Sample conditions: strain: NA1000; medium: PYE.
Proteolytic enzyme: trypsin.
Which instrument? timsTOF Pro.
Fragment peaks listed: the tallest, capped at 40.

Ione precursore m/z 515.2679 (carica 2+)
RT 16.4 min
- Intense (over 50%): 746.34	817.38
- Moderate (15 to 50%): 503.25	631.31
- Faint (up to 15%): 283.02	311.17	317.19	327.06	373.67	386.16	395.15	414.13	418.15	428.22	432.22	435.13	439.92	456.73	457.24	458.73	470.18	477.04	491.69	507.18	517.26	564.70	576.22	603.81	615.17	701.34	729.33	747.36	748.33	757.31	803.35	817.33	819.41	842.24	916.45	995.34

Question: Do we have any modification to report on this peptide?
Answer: Modifications to report: none.

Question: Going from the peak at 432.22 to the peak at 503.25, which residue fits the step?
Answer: For a gap of 71.03, the match is alanine (A), with residue mass 71.04.

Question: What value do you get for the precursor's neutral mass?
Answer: A neutral mass of 1028.521 Da follows from (m/z − 1.00728) × 2.

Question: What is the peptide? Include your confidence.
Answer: LVADQADAAR - 0.99

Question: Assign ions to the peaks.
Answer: 317.19 -> y3, 373.67 -> y7++, 386.16 -> internal ADQA, 432.22 -> y4, 458.73 -> y9++, 503.25 -> y5, 631.31 -> y6, 746.34 -> y7, 817.38 -> y8, 916.45 -> y9

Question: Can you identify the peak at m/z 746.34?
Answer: The peak at m/z 746.34 is y7: the last 7 residues (DQADAAR), charge 1+.

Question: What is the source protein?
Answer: Death on curing toxin protein doc (doc, A0A0H3CDD2), residues 97 to 106.

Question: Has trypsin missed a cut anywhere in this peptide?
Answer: No missed cleavages.